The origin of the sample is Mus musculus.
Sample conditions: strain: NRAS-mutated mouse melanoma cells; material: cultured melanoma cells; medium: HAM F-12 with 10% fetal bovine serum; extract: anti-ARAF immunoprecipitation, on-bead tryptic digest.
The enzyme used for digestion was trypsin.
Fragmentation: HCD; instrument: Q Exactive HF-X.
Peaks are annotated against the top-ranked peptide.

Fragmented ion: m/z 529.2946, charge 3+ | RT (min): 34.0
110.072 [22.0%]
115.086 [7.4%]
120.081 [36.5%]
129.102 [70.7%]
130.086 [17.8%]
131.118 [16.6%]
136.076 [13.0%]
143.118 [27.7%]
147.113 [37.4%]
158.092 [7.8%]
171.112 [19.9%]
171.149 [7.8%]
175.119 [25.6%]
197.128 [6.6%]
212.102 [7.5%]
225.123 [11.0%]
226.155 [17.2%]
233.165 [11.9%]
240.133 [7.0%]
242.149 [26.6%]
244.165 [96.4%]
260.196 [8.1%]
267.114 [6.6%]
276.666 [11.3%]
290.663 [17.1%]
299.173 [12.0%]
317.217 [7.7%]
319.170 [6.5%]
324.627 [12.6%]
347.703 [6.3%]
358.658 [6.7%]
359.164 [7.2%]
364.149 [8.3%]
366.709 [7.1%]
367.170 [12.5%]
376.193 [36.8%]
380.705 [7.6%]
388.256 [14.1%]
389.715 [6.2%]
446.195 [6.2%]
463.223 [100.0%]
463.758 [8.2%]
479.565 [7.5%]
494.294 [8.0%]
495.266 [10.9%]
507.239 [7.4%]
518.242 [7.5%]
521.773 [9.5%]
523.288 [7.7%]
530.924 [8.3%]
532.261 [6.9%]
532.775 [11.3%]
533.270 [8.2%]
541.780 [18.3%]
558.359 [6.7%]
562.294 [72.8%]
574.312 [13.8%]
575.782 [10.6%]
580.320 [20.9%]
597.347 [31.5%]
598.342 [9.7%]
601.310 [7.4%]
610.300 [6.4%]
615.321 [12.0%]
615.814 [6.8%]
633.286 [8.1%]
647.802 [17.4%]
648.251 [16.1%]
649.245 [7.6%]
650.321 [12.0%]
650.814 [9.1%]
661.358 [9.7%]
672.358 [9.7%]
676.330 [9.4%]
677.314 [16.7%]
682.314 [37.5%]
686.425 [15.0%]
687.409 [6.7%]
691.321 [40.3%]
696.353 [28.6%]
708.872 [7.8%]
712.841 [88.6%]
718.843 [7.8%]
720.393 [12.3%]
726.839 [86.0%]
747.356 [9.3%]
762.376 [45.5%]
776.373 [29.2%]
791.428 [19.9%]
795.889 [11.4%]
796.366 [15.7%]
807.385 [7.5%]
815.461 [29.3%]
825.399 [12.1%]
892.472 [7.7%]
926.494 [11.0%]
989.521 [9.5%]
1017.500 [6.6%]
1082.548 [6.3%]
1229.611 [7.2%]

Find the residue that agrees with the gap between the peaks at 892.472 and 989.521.
Observed difference: 97.049. Matching residue: proline (P). Residue mass: 97.053.

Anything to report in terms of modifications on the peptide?
No modifications to list.

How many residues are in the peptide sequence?
A total of 14 residues.

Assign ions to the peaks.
{"F immonium": 120.08, "y1-H2O": 129.10, "y1-NH3": 130.09, "y1": 147.11, "y2-H2O": 226.16, "y2": 244.17, "b5-NH3²⁺": 290.66, "b5²⁺": 299.17, "b6²⁺": 347.70, "internal SEF": 364.15, "b7-NH3²⁺": 389.72, "y9²⁺": 495.27, "parent-H2O³⁺": 523.29, "b10-H2O²⁺": 532.78, "b10-NH3²⁺": 533.27, "b10²⁺": 541.78, "b5-NH3": 580.32, "b5": 597.35, "b11²⁺": 615.32, "internal PTASEF": 633.29, "y6": 720.39, "y7": 791.43, "y8": 892.47, "y9": 989.52, "b10": 1082.55, "b11": 1229.61}

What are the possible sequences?
RKTPNPTASEFIPK
Confidence in the match: 0.99
Probably mixed in: GRGGGGGGFRGFSSGSAVVSGGSR, 4+, precursor 529.01. Ions: y1 175.12, y3 319.17, y4 376.19, y5 463.22, y6 562.29, y7 661.36